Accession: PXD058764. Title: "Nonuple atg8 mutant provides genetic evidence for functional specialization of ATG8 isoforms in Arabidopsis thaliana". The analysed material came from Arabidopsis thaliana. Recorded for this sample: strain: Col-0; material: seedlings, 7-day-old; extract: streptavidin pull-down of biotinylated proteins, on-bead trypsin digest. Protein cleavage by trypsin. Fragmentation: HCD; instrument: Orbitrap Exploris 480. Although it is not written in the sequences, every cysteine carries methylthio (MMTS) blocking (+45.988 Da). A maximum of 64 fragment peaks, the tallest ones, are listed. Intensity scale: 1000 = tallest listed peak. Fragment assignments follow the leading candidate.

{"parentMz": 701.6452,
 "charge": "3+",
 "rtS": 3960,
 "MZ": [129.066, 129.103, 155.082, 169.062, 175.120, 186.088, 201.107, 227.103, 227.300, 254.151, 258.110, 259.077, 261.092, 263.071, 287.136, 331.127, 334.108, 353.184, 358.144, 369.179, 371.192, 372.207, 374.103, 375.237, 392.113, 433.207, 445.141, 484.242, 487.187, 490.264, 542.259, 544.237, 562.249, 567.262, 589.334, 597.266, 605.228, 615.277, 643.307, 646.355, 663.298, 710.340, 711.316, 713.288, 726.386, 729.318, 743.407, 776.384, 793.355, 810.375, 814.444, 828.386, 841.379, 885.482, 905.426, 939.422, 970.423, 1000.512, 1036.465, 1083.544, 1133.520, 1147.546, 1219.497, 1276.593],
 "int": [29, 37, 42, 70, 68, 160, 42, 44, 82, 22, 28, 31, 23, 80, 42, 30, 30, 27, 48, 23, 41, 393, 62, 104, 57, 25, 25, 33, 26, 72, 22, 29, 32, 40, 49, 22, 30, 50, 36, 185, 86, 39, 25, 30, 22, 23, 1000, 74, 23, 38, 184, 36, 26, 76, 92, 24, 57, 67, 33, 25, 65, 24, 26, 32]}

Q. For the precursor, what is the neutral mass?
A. Multiplying (m/z − 1.00728) by 3 gives a neutral mass of 2101.914 Da.

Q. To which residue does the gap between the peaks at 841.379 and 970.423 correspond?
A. Observed difference: 129.044. Matching residue: glutamate (E). Residue mass: 129.043.

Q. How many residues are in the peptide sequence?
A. Residues: 17.

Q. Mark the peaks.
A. {"175.120": "y1", "287.136": "y2-NH3", "433.207": "y3", "484.242": "b4", "544.237": "y4-H2O", "562.249": "y4", "567.262": "y9++", "663.298": "y5", "710.340": "b6", "776.384": "y6", "841.379": "b7", "905.426": "y7", "970.423": "b8", "1036.465": "y8", "1133.520": "y9"}

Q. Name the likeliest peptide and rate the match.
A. {"KEPEPEMEPMELTEEER": "confident"}

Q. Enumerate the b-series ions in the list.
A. b4, b6, b7 and b8.